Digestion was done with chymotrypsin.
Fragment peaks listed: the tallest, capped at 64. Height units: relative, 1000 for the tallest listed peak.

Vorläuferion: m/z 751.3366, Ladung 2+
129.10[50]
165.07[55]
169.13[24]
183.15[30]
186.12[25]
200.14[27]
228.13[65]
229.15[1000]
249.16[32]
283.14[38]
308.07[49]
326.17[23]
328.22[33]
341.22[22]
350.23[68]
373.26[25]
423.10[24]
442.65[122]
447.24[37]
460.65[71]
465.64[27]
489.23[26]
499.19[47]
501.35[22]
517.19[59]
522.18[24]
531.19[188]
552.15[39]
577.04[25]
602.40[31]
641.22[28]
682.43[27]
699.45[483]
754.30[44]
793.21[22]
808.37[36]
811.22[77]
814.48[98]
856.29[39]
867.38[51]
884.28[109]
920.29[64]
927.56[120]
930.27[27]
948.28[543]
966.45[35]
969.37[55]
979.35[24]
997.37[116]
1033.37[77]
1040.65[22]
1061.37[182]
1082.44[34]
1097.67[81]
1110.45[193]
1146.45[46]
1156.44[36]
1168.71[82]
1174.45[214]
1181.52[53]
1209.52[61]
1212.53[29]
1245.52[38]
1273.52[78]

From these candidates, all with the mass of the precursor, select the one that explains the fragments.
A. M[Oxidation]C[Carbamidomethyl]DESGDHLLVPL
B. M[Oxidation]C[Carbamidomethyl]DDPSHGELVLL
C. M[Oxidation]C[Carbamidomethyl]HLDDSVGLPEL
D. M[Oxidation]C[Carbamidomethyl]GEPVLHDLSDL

M[Oxidation]C[Carbamidomethyl]DESGDHLLVPL, candidate A. Number of matched b and y ions: 11 for A, 2 for B, 1 for C and 1 for D.

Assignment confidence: 99%
What each peak is: y2 +PL at 229.15; y3 +V at 328.22; b2 +M[Oxidation]C[Carbamidomethyl] at 308.07; b3 +D at 423.10; b4 +E at 552.15; b7 +SGD at 811.22; b8 +H at 948.28; b9 +L at 1061.37; b9++ at 531.19; b10 +L at 1174.45; b11 +V at 1273.52; b7-H2O at 793.21; b8-CH4SO at 884.28; b8-H2O at 930.27; b8-H2O++ at 465.64; b9-CH4SO at 997.37; b9-H2O++ at 522.18; b10-CH4SO at 1110.45; b10-H2O at 1156.44; b11-CH4SO at 1209.52; a8 at 920.29; a9 at 1033.37; a10 at 1146.45; a11 at 1245.52